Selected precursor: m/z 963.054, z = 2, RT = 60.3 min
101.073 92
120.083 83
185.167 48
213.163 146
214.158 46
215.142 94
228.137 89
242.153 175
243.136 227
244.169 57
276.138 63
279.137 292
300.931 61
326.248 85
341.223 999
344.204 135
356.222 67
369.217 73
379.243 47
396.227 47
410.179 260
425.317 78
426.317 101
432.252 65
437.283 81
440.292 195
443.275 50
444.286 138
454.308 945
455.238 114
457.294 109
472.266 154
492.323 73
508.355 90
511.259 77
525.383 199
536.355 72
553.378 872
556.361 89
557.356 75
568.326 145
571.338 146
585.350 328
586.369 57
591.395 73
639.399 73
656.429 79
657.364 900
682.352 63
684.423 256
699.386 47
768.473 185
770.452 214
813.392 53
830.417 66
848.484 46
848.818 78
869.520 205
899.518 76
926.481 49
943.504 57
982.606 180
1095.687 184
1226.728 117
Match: IEITNQMLIVIPQGLDK
Conf.: possible
Other contenders: IEITNQMLIVIPQGIDK (possible)
I/L variants: identical fragment masses.
Neutral mass: 1924.093 Da
Peaks accounted for for the first candidate:
y4+	432.252
y6+ +PQ	657.364
y7+ +I	770.452
y8+ +V	869.520
y9+ +I	982.606
y10+ +L	1095.687
y11+ +M	1226.728
b2+ +IE	243.136
b3+ +I	356.222
b7+	830.417
b8+ +L	943.504
b6-NH3+	682.352
b7-NH3+	813.392
b8-NH3+	926.481
a2+	215.142
internal LIV	326.248
internal IPQG	396.227
internal PQGLD	511.259
Q immonium	101.073

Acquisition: Conditions of this sample: material: bacterial cells; medium: meat simulation medium; time: exponential growth phase. Proteins were cut into peptides with trypsin. Instrument and fragmentation method: Q Exactive HF-X, HCD.